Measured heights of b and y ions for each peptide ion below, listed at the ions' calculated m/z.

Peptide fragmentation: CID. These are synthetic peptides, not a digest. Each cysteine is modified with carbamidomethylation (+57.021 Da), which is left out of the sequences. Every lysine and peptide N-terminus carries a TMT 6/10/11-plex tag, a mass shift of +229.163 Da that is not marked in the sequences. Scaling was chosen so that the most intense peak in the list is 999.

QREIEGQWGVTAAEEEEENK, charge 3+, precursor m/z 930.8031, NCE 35
(358.2288,37) "b1"
(376.2757,187) "y1"
(443.2532,112) "b5++"
(471.7639,50) "b6++"
(490.3187,275) "y2"
(514.3299,37) "b2"
(535.7932,175) "b7++"
(568.2695,25) "y7++"
(603.7880,37) "y8++"
(619.3613,350) "y3"
(628.8329,125) "b8++"
(639.3066,25) "y9++"
(643.3725,75) "b3"
(657.3436,799) "b9++"
(689.8304,25) "y10++"
(706.8778,762) "b10++"
(739.3646,62) "y11++"
(748.4039,849) "y4"
(756.4565,112) "b4"
(757.4017,737) "b11++"
(767.8754,37) "y12++"
(792.9202,799) "b12++"
(828.4388,824) "b13++"
(860.9150,75) "y13++"
(877.4465,500) "y5"
(885.4991,225) "b5"
(892.9601,999) "b14++"
(942.5206,50) "b6"
(953.4550,12) "y15++"
(957.4814,649) "b15++"
(1006.4890,450) "y6"
(1022.0027,674) "b16++"
(1070.5792,212) "b7"
(1074.5183,12) "y17++"
(1086.5239,487) "b17++"
(1135.5316,437) "y7"
(1151.0453,437) "b18++"
(1206.5687,549) "y8"
(1208.0668,375) "b19++"
(1217.0902,87) "y19++"
(1256.6584,112) "b8"
(1277.6058,250) "y9"
(1313.6799,87) "b9"
(1378.6536,312) "y10"
(1412.7484,162) "b10"
(1477.7219,12) "y11"
(1513.7960,25) "b11"
(1534.7434,87) "y12"
(1584.8331,50) "b12"
(1655.8702,37) "b13"
(1720.8228,12) "y13"
(1784.9128,12) "b14"
(1905.9027,25) "y15"

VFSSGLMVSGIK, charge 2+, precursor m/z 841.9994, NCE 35
(329.2386,350) "b1"
(376.2757,679) "y1"
(432.2647,20) "y6++"
(476.3070,340) "b2"
(489.3598,160) "y2"
(517.3175,20) "y8++"
(546.3813,400) "y3"
(560.8335,10) "y9++"
(563.3391,260) "b3"
(604.3495,30) "y10++"
(633.4133,999) "y4"
(650.3711,250) "b4"
(677.8837,60) "y11++"
(707.3926,410) "b5"
(732.4817,609) "y5"
(820.4766,999) "b6"
(863.5222,559) "y6"
(951.5171,729) "b7"
(976.6063,180) "y7"
(1033.6277,420) "y8"
(1050.5856,659) "b8"
(1120.6598,360) "y9"
(1137.6176,320) "b9"
(1194.6390,180) "b10"
(1207.6918,480) "y10"
(1307.7230,360) "b11"
(1354.7601,749) "y11"

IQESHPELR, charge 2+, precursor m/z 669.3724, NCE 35
(288.2030,949) "y2"
(343.2543,330) "b1"
(369.6983,120) "y6++"
(412.7268,80) "b5++"
(417.2456,30) "y3"
(434.2196,450) "y7++"
(461.2532,90) "b6++"
(471.3128,260) "b2"
(498.2489,40) "y8++"
(514.2984,470) "y4"
(525.7745,500) "b7++"
(582.3165,240) "b8++"
(600.3555,669) "b3"
(651.3573,260) "y5"
(687.3875,310) "b4"
(738.3893,739) "y6"
(824.4464,869) "b5"
(867.4319,210) "y7"
(921.4991,30) "b6"
(995.4905,659) "y8"
(1050.5417,999) "b7"
(1163.6259,380) "b8"

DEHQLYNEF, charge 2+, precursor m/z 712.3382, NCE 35
(345.1971,40) "b1"
(370.1823,70) "b4++"
(409.1718,30) "y3"
(426.7243,100) "b5++"
(474.2397,20) "b2"
(508.2560,150) "b6++"
(565.2774,320) "b7++"
(572.2351,50) "y4"
(611.2986,100) "b3"
(629.7987,999) "b8++"
(685.3192,30) "y5"
(739.3572,120) "b4"
(813.3777,20) "y6"
(852.4413,190) "b5"
(1015.5046,160) "b6"
(1079.4792,10) "y8"
(1129.5476,10) "b7"